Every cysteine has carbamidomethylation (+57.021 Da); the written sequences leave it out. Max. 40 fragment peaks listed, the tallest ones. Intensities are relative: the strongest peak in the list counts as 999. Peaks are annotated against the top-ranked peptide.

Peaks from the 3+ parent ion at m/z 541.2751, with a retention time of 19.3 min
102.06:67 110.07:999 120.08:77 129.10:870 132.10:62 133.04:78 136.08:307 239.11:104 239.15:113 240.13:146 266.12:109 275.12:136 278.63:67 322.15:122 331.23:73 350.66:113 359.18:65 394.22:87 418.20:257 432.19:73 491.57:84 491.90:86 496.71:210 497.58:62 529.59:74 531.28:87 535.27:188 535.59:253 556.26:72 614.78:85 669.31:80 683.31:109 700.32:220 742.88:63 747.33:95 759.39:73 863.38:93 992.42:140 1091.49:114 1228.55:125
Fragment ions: 132.10 [y1 +L], 331.23 [y3 +KA], 742.88 [y13^2], 239.11 [b2 +HT], 322.15 [b6-18^2], 535.27 [precursor-18^3], 102.06 [Imm-E], 110.07 [Imm-H], 133.04 [Imm-C(cam)]
Best match: HTIN[Deamidated]GHNCEVKKAL, 45% or HTINGHN[Deamidated]CEVKKAL, 5%

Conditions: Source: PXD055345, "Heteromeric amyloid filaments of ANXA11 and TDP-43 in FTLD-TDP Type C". Organism(s): Homo sapiens. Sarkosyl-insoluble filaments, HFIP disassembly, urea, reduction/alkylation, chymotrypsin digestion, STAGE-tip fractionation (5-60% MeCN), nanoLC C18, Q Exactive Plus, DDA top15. Cleaved with chymotrypsin. Instrument = Q Exactive Plus; fragmentation = HCD.